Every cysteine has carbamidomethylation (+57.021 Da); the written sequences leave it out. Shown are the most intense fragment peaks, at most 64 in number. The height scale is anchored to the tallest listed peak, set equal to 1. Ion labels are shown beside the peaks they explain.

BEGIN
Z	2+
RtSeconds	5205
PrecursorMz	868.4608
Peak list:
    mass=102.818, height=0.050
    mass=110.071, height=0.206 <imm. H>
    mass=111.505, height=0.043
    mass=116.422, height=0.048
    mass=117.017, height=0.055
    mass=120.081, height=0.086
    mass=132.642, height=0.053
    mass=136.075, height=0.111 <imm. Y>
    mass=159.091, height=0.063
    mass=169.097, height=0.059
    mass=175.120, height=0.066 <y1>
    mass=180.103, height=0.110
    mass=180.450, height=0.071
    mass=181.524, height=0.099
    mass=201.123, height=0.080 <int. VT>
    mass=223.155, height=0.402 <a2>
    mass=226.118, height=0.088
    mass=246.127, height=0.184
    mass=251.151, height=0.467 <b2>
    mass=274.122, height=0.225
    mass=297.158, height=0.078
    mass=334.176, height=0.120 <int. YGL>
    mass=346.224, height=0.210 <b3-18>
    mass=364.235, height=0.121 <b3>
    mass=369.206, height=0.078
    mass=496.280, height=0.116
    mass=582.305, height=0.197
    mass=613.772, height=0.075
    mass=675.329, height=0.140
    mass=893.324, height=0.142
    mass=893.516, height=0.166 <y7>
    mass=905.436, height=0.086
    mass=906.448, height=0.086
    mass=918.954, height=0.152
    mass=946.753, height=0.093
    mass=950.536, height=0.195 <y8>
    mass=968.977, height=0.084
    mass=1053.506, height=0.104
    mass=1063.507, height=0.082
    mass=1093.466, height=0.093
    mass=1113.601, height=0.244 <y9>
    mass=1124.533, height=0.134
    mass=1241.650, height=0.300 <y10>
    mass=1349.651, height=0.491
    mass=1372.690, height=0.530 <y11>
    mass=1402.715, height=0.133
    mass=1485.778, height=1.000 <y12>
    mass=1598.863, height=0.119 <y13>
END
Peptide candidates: {"HLLMQYGLIEYVTR": "very high, 99%"}
Monoisotopic mass: 1734.9127 Da
Share of listed intensity explained: 55%
Backbone bonds with an ion: 8 of 13
From protein: Uncharacterized protein (TGME49_313380, A0A125YKB4)
Residues: 54-67
Likely also present: CLIPQAIDQDPYFR/2 at m/z 868.43, with b2 274.122, y4 582.305, y8 1053.506, y9 1124.533, y11 1349.651

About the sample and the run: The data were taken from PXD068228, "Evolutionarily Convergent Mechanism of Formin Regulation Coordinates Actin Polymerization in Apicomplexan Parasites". Species of origin: Toxoplasma gondii ME49. The sample: strain: ME49; extract: in-gel tryptic digest. Digestion protease: trypsin. Spectra from Orbitrap Eclipse.